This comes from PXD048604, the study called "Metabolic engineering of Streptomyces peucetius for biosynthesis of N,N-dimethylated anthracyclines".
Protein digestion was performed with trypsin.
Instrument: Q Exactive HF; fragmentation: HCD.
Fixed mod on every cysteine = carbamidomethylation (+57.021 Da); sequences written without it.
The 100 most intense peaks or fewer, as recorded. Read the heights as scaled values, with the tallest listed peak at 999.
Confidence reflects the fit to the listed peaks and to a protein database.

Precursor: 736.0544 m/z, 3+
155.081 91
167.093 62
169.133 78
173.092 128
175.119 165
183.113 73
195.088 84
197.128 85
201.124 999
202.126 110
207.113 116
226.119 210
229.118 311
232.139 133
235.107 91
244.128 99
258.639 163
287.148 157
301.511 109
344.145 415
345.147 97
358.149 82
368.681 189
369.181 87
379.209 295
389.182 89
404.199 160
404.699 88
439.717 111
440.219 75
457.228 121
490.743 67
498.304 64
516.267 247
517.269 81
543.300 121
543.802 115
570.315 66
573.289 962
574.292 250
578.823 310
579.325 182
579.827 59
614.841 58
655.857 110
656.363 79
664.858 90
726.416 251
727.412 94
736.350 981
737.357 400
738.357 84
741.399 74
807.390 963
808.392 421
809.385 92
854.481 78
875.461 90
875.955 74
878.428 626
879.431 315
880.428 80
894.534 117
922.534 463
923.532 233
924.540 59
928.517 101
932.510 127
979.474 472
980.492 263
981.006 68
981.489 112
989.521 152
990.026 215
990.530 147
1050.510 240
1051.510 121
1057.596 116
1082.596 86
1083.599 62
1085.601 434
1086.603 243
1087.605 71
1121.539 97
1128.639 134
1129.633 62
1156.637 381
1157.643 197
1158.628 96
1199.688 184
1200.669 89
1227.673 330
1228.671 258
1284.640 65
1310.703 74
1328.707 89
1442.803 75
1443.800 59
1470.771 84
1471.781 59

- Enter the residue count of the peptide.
  A total of 20 residues.

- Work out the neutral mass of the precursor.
  Computed: 2205.141 Da. Method: (m/z − 1.00728) × 3.

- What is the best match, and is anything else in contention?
  DLDLLRPVYAATAAYGHFGR (99%)

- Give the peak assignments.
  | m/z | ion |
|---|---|
| 175.119 | y1 |
| 232.139 | y2 |
| 379.209 | y3 |
| 516.267 | y4 |
| 258.639 | y4++ |
| 573.289 | y5 |
| 287.148 | y5++ |
| 368.681 | y6++ |
| 807.390 | y7 |
| 404.199 | y7++ |
| 878.428 | y8 |
| 439.717 | y8++ |
| 979.474 | y9 |
| 1050.510 | y10 |
| 1121.539 | y11 |
| 875.461 | y16++ |
| 989.521 | y18++ |
| 229.118 | b2 |
| 344.145 | b3 |
| 457.228 | b4 |
| 570.315 | b5 |
| 726.416 | b6 |
| 922.534 | b8 |
| 1085.601 | b9 |
| 543.300 | b9++ |
| 1156.637 | b10 |
| 578.823 | b10++ |
| 1227.673 | b11 |
| 1328.707 | b12 |
| 664.858 | b12++ |
| 1310.703 | b12-H2O |
| 655.857 | b12-H2O++ |
| 201.124 | a2 |
| 1128.639 | a10 |
| 155.081 | int(AT-H2O) |
| 167.093 | int(GH-CO) |
| 169.133 | int(PV-CO) |
| 173.092 | int(AT) |
| 195.088 | int(GH) |
| 197.128 | int(PV) |
| 207.113 | int(YA-CO) |
| 226.119 | int(AAT-H2O) |
| 235.107 | int(YA) |
| 244.128 | int(AAT) |
| 358.149 | int(YGH) |
| 498.304 | int(DLLR) |
| 202.126 | a2 isotope |
| 345.147 | b3 isotope |
| 369.181 | y6++ isotope |
| 404.699 | y7++ isotope |
| 440.219 | y8++ isotope |
| 517.269 | y4 isotope |
| 543.802 | b9++ isotope |
| 574.292 | y5 isotope |
| 579.325 | b10++ isotope |
| 579.827 | b10++ 2nd isotope |
| 656.363 | b12-H2O++ isotope |
| 727.412 | b6 isotope |
| 808.392 | y7 isotope |
| 875.955 | y16++ isotope |
| 879.431 | y8 isotope |
| 880.428 | y8 2nd isotope |
| 923.532 | b8 isotope |
| 924.540 | b8 2nd isotope |
| 990.026 | y18++ isotope |
| 990.530 | y18++ 2nd isotope |
| 1051.510 | y10 isotope |
| 1086.603 | b9 isotope |
| 1087.605 | b9 2nd isotope |
| 1129.633 | a10 isotope |
| 1157.643 | b10 isotope |
| 1228.671 | b11 isotope |

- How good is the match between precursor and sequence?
  Theoretical m/z = 736.0516, thus error = +3.8 ppm.

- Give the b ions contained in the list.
  b2, b3, b4, b5, b6, b8, b9, b10, b11 and b12.

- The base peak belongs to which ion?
  It is a2 at m/z 201.124: the first 2 residues (DL), charge 1+, minus CO.

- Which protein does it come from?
  S-adenosylmethionine synthase (sam1, Q05H72), residues 361 to 380.